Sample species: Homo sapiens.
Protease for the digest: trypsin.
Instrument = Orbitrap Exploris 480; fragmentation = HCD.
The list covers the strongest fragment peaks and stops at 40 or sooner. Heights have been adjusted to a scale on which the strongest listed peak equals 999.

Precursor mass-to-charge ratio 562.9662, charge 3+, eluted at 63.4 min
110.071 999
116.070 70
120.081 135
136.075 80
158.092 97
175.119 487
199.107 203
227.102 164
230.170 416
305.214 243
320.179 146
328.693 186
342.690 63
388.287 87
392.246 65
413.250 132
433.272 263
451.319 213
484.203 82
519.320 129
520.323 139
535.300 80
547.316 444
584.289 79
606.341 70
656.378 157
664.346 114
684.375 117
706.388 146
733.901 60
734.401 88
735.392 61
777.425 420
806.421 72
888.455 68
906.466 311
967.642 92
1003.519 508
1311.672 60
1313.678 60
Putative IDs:
1) (tmtpro)-QNHPEAGEVFVR (0.99)
Modifications: a TMTpro tag on the N-terminus
Elemental formula: C68[13C]7H116N20[15N]2O22
Precursor error: -2.5 ppm
Share of listed intensity explained: 71%
Precursor neutral mass: 1685.877 Da
Order taken from the database: G7-E8, V9-V11
Fragment annotation: 175.12 = y1 +R | 520.32 = y4 +VFV | 706.39 = y6 +GE | 777.43 = y7 +A | 906.47 = y8 +E | 1003.52 = y9 +P | 433.27 = b1 +(tmtpro)-Q | 547.32 = b2 +N | 684.38 = b3 +H | 342.69 = b3++ | 584.29 = b8++ | 158.09 = y1-NH3 | 888.46 = y8-H2O | 519.32 = a2 | 656.38 = a3 | 199.11 = internal PE-CO | 227.10 = internal PE | 484.20 = internal PEAGE | 110.07 = Imm-H | 120.08 = Imm-F | 305.21 = intact tag